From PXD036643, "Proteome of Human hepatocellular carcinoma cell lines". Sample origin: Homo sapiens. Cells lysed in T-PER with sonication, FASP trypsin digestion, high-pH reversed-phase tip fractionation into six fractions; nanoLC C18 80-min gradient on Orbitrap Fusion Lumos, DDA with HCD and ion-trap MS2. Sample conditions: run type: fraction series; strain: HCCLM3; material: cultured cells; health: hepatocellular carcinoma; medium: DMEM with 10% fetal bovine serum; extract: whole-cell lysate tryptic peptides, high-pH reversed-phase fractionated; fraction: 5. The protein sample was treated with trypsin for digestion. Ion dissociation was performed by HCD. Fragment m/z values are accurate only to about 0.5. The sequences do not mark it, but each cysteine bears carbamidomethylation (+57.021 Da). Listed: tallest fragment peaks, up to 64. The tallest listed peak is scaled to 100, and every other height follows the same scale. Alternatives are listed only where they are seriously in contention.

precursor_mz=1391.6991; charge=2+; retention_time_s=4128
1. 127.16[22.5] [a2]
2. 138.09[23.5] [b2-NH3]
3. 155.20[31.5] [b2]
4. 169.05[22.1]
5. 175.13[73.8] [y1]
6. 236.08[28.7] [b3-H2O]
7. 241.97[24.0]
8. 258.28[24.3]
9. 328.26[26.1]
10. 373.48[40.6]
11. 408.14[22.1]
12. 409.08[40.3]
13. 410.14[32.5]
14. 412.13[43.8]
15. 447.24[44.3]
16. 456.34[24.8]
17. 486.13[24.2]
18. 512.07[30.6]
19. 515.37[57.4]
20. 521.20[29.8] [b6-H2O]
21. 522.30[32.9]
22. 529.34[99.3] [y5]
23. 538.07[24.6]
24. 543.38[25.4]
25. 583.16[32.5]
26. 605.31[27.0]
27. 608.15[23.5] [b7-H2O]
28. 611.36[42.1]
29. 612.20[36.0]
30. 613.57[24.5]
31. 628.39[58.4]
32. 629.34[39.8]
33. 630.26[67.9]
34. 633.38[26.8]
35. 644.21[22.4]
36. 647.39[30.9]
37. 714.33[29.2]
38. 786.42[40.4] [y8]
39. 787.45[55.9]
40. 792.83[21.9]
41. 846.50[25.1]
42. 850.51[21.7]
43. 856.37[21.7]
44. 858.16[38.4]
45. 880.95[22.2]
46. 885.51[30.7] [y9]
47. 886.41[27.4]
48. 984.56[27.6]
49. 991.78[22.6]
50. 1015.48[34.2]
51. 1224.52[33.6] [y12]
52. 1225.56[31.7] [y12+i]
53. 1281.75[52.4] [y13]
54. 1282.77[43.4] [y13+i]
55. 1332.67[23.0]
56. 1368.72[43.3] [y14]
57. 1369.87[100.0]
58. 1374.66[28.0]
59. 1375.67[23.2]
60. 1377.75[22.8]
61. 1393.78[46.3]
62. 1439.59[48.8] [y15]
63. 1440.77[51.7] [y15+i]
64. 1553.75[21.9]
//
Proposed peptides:
- GPVPSTSGISSEMLASGPIEVGSLPAGER (0.90)
Chemical formula: C118H196N32O43S
Theoretical neutral mass: 2781.3855 Da
Matched intensity: 31%
Cleavages seen: 9 of 28
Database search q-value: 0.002
Protein: Ubiquitin carboxyl-terminal hydrolase 19 (USP19, O94966)
Residues: 936-964
Order not shown by the fragments: G1-P2, V3-L14, P18-E20, G22-L24, P25-E28